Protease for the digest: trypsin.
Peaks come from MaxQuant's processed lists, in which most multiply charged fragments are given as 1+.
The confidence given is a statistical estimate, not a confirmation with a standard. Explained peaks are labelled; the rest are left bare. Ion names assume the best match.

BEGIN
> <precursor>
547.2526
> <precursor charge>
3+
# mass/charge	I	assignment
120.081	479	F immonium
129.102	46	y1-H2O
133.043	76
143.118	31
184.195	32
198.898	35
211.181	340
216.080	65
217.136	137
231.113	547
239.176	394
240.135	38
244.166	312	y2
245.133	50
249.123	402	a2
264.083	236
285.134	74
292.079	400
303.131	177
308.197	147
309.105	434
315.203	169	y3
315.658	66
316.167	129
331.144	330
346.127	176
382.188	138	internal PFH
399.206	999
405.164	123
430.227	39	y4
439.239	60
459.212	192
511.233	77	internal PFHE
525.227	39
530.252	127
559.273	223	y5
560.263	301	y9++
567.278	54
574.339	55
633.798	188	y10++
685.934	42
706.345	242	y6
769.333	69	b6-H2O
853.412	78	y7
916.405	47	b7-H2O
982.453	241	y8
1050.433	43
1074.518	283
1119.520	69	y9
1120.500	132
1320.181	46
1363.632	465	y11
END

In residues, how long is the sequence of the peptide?
Residue count: 13.

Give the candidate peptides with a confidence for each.
EFPFHEFFEDAPK
Confidence: confident, 99%

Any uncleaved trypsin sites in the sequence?
No, none.